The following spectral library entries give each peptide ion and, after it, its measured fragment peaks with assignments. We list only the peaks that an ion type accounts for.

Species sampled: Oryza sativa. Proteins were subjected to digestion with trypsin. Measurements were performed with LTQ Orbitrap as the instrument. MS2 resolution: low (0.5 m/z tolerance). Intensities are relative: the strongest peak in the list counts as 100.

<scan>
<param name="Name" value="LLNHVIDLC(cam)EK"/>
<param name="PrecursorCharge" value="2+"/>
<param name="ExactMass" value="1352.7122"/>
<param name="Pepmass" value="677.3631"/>
<mass>276.2 436.4 450.3 478.2 507.3 549.3 559.2 560.4 564.3 577.4 620.9 664.4 690.3 777.4 778.4 805.4 806.5 876.4 877.6 901.6 918.5 1013.4 1078.5 1127.5 1207.7</mass>
<relInt>4 13 13 13 12 90 6 10 52 58 14 29 6 100 4 59 4 55 4 6 16 32 10 15 9</relInt>
<ion>"y2" "y3" "a4" "b4" "y8++" "y4" "b5-H2O" "b5-NH3" "y9++" "b5" "y10++" "y5" "b6" "y6" "y6 isotope" "b7" "b7 isotope" "y7" "y7 isotope" "b8-NH3" "b8" "y8" "b9" "y9" "b10"</ion>
</scan>
How sure: firm, 99%